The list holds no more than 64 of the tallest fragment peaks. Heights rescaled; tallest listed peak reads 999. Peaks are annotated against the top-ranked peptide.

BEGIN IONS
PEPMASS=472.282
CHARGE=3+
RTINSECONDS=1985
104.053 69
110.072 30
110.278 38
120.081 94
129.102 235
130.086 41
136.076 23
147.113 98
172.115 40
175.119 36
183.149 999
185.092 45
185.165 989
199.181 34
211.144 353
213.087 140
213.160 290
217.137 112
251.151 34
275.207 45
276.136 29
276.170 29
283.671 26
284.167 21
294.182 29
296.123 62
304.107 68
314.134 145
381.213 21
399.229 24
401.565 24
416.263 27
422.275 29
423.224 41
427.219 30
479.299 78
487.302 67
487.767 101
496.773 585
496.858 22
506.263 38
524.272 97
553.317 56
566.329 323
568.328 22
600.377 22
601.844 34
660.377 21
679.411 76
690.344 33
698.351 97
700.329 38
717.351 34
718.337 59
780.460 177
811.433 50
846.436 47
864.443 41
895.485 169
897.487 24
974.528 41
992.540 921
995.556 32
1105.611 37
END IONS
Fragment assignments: 147.113 is y_1, 275.207 is y_2, 422.275 is y_3, 479.299 is y_4, 566.329 is y_5, 283.671 is y_5^2, 679.411 is y_6, 780.460 is y_7, 895.485 is y_8, 992.540 is y_9, 496.773 is y_9^2, 1105.611 is y_10, 553.317 is y_10^2, 601.844 is y_11^2, 401.565 is y_11^3, 213.160 is b_2, 129.102 is y_1-18, 130.086 is y_1-17, 974.528 is y_9-18, 487.767 is y_9-18^2, 185.165 is a_2, 183.149 is internal PL-28, 185.092 is internal PD-28, 211.144 is internal PL, 213.087 is internal PD, 276.170 is internal FK, 296.123 is internal PDT-18, 314.134 is internal PDT, 423.224 is internal PLPD, 427.219 is internal LPDT, 524.272 is internal PLPDT, 120.081 is imm F
First choice: LVPLPDTISGFKK, probability 99%
PTMs: none | Chemical formula: C67H111N15O18 | Monoisotopic mass: 1413.8232 Da | Share of listed intensity explained: 83% | Bond coverage: 11 of 12 | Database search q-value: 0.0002 | Measured neutral mass: 1413.824 Da

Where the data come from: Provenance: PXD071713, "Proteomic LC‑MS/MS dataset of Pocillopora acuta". Taxon: Pocillopora acuta. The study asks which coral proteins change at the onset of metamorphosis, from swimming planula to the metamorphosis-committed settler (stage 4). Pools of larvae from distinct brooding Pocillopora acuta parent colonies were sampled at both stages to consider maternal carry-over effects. Pools of 10 larvae extracted with TFA and neutralised with Tris, reduced (TCEP), alkylated (chloroacetamide), trypsin-digested and C18-desalted. NanoLC on CSH C18 with a 45 min gradient, Q Exactive HF, positive ESI, Top20 DDA. Experimental condition: material: whole larvae (pool of 10); time: stage 4 settler. The proteins had been digested by trypsin. Instrument: Q Exactive HF (fragmentation by HCD).